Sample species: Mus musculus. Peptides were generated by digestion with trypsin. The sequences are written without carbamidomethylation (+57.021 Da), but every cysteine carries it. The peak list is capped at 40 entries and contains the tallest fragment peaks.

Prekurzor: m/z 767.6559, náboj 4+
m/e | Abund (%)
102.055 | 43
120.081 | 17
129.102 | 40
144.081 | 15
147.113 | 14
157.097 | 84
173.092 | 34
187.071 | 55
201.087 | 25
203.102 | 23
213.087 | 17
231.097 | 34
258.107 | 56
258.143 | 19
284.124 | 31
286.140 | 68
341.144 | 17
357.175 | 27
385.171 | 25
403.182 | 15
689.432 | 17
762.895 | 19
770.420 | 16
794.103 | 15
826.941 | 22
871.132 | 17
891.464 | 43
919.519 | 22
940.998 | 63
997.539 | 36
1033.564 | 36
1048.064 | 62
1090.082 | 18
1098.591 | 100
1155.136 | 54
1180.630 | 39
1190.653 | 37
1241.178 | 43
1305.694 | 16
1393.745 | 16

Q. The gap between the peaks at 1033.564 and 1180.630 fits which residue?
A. Subtraction gives 147.066, which matches the residue mass of phenylalanine (F) (147.068).

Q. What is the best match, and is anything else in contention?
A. VGEATETALTTLVEKMNVFNTEVRSLSK
Match confidence: 99%
Runners-up: n/a

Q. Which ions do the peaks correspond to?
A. immonium E 102.055, immonium F 120.081, a(2) 129.102, y(1) 147.113, b(2) 157.097, internal-AT 173.092, internal-GE 187.071, internal-EA 201.087, internal-TT 203.102, internal-TE-H2O 213.087, internal-TE 231.097, internal-GEA 258.107, a(3) 258.143, b(3) 286.140, b(4) 357.175, internal-ATET 403.182, y(6) 689.432, y(13)^2 762.895, y(20)^3 770.420, y(21)^3 794.103, y(14)^2 826.941, y(15)^2 891.464, y(8) 919.519, y(16)^2 940.998, y(17)^2 997.539, y(9) 1033.564, y(18)^2 1048.064, y(19)-NH3^2 1090.082, y(19)^2 1098.591, y(20)^2 1155.136, y(10) 1180.630, y(21)^2 1190.653, y(22)^2 1241.178, y(23)^2 1305.694, y(12) 1393.745